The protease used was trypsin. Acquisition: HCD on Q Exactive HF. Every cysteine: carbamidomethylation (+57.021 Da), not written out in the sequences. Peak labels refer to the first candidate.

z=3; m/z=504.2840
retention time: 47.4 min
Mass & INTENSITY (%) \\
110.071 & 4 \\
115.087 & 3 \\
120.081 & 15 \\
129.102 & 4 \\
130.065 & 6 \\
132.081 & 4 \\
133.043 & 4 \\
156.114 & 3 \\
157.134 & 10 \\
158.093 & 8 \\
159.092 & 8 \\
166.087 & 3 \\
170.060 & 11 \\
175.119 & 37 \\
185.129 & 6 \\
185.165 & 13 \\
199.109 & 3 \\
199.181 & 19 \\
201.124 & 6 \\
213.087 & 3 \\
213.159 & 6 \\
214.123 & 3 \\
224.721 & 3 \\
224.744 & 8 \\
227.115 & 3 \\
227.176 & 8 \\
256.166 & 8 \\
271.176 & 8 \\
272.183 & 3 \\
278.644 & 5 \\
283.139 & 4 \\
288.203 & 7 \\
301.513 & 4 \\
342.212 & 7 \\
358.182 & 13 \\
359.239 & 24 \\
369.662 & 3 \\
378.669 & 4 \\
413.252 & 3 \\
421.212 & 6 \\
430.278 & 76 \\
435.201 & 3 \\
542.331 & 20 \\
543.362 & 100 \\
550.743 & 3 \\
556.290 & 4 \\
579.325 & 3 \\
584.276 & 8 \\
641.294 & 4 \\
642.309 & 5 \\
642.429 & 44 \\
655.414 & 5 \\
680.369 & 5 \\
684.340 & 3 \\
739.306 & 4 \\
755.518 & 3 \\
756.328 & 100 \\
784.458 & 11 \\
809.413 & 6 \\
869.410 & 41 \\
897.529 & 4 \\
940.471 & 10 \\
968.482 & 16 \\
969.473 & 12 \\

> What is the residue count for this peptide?
Peptide length = 14 residues.

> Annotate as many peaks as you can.
157.134: int. LA-CO
158.093: y1-NH3
175.119: y1
185.129: int. LA
185.165: int. IV-CO
213.159: int. IV
227.115: b2-NH3
256.166: int. LAA
271.176: y2-NH3
272.183: y5^2
288.203: y2
342.212: y3-NH3
358.182: b3
359.239: y3
369.662: b7-H2O^2
378.669: b7^2
413.252: y4-NH3
430.278: y4
543.362: y5
584.276: b5
641.294: b6
642.429: y6
739.306: b7-NH3
755.518: y7
756.328: b7
869.410: b8
968.482: b9

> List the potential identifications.
SRNPEGDIVLAALR
Estimated confidence: 99%

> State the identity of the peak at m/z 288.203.
m/z 288.203 is identified as y2, representing the last 2 residues (LR), charge 1+.

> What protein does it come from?
Cobaltochelatase subunit CobN (cobN, A0ABY6I545), residues 466 to 479.